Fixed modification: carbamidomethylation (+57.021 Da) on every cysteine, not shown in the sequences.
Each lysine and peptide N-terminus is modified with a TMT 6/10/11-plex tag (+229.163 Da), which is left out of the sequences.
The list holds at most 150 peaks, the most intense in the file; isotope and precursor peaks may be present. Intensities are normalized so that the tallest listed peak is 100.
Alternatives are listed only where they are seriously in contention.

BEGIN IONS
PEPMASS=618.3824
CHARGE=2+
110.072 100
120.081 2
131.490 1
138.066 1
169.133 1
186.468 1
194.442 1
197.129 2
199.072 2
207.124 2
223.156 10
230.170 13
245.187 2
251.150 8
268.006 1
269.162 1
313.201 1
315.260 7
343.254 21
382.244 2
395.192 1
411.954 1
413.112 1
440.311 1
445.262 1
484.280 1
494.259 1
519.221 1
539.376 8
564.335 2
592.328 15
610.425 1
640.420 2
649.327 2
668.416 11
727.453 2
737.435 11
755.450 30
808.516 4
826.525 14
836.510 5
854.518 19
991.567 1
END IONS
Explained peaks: 110.072: H immonium, 169.133: internal PV-CO, 197.129: internal PV, 223.156: internal HI-CO, 230.170: tag ion, 245.187: y2, 251.150: internal HI, 315.260: a1, 343.254: b1, 382.244: y3, 440.311: b2, 539.376: b3, 640.420: a4, 649.327: internal PVESVH, 668.416: b4, 727.453: a5, 737.435: b5-H2O, 755.450: b5, 826.525: a6, 836.510: b6-H2O, 854.518: b6, 991.567: b7
Top candidate: LPVESVHIL (99%)
PTMs: only the fixed ones
Formula: C55[13C]4H99N12[15N]O15
Theoretical neutral mass: 1234.7488 Da
Precursor error: +1.2 ppm
Matched intensity: 86%
Bonds covered: 7 of 8
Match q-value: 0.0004
From protein: Mitotic checkpoint serine/threonine-protein kinase BUB1 (BUB1, O43683)
Position in protein: 614-622
Species: Homo sapiens
Measured neutral mass: 1234.750 Da
Cleavage: one end was not made by the enzyme
Order taken from the database: none

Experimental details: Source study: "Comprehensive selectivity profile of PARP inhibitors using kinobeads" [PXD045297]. Source organism: Homo sapiens. Lysate mix (HEK293, K-562, placenta, HepG2) incubated with kinobeads and inhibitor dose series (30 uM start, 5-fold dilution); TMT labelled, no offline fractionation, Orbitrap LC-MS/MS. The sample: material: lysate mix of HEK293, K-562, HepG2 cells and placenta; method: kinobeads pull-down, TMT labelled. The proteins underwent trypsin digestion.